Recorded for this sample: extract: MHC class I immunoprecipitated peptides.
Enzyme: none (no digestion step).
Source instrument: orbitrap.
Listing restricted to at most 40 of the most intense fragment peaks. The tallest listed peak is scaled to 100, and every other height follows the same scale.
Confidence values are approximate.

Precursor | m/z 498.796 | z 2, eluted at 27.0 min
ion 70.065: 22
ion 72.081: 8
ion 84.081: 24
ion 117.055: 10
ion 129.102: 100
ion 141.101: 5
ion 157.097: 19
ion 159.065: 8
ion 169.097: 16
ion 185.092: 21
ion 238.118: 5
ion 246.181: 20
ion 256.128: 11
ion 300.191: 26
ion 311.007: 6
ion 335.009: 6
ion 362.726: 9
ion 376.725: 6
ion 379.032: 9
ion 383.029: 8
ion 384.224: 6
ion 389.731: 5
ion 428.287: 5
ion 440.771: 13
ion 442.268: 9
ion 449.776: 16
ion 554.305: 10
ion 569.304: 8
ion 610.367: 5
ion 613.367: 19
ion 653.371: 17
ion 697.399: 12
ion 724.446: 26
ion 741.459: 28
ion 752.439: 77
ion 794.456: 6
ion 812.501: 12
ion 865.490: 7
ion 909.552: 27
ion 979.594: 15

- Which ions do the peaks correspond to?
  300.191 (y3 +PAL), 428.287 (y4 +K), 613.367 (y6 +GQ), 741.459 (y7 +K), 812.501 (y8 +A), 909.552 (y9 +P), 185.092 (b2 +SP), 256.128 (b3 +A), 384.224 (b4 +K), 569.304 (b6 +GQ), 697.399 (b7 +K), 794.456 (b8 +P), 865.490 (b9 +A), 362.726 (y7-NH3++), 238.118 (b3-H2O), 157.097 (a2), 141.101 (PA-CO internal), 169.097 (PA internal), 610.367 (PAKGQK internal), 70.065 (imm P), 84.081 (imm K-NH3)

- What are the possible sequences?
  1. SPAKGQKPAL, probability 99%

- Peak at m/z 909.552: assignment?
  The signal at m/z 909.552 corresponds to y9, namely the last 9 residues (PAKGQKPAL), charge 1+.